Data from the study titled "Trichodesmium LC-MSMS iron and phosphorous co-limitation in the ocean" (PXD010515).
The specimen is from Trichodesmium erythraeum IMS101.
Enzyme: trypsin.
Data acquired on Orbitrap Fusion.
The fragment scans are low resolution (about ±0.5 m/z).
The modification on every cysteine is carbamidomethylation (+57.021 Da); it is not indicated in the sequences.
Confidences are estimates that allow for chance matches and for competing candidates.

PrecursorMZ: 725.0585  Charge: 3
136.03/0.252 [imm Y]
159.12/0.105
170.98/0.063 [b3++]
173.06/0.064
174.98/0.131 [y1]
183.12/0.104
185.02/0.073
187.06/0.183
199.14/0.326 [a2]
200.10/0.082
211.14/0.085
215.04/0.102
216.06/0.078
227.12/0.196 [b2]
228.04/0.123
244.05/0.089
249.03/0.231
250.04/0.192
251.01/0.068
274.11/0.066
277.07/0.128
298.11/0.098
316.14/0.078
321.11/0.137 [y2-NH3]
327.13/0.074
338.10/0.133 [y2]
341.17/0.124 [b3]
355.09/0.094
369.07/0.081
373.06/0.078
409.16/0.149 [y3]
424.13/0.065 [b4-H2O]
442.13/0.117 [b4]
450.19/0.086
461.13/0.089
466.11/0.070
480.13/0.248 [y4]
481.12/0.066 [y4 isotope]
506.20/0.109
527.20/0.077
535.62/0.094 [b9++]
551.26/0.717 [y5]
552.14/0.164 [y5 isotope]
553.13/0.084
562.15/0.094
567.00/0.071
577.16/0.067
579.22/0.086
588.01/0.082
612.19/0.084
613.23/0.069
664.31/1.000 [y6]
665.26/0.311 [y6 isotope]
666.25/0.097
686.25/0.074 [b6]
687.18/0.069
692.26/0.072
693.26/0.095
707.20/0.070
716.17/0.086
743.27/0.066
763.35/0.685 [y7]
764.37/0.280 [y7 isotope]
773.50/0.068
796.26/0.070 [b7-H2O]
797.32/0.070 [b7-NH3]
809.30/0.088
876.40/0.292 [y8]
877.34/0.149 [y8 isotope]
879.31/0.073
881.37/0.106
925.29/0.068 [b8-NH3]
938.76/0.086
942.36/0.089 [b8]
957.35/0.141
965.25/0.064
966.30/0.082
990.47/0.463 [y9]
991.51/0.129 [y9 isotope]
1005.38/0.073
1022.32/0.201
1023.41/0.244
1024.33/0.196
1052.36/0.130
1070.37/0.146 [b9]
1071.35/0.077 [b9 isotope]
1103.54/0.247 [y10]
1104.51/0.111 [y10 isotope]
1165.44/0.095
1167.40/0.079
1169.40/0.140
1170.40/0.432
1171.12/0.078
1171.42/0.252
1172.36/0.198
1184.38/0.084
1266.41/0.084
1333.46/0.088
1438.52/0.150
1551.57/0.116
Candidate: LINTEDQQQLNLVIAAAYR
Reliability: 0.99
Mods: none | Calculated mass: 2172.1539 Da | Mass error: -0.1 ppm | Matched intensity: 50% | Bond coverage: 15 of 18 | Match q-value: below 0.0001 | Neutral mass: 2172.154 Da